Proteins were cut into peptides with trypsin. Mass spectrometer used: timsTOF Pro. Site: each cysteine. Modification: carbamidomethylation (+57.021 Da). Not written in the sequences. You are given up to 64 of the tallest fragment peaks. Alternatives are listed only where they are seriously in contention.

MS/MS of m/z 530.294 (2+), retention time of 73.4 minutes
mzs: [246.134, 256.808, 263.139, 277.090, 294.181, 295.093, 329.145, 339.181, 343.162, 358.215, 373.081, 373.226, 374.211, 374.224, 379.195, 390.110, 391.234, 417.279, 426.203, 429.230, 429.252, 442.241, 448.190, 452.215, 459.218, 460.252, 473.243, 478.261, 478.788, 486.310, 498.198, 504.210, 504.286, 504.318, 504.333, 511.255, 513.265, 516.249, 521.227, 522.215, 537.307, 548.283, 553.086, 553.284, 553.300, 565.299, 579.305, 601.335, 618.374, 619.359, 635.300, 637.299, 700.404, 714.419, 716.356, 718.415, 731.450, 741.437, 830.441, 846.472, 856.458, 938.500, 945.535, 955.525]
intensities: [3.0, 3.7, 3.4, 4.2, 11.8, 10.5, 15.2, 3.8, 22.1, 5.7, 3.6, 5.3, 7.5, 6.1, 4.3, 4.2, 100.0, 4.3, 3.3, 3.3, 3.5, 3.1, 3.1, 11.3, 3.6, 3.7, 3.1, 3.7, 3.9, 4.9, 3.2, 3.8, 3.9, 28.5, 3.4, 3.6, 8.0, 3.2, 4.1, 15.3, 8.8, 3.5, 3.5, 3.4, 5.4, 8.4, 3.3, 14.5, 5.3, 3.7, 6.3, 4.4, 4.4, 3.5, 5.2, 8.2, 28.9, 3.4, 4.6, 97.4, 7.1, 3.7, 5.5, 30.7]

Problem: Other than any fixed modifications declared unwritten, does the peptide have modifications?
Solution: Modifications to report: none.

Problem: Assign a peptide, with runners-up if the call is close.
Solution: NVDLNIPFK [confident]

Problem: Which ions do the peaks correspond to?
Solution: {"294.181": "y2", "391.234": "y3", "504.318": "y4", "731.450": "y6", "846.472": "y7", "945.535": "y8", "329.145": "b3", "373.226": "y3-H2O", "374.211": "y3-NH3", "486.310": "y4-H2O", "601.335": "y5-NH3", "714.419": "y6-NH3", "343.162": "internal-DLN", "358.215": "internal-IPF"}

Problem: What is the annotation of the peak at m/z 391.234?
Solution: m/z 391.234 = y3; the last 3 residues (PFK), charge 1+.

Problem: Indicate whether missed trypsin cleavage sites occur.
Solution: None were missed.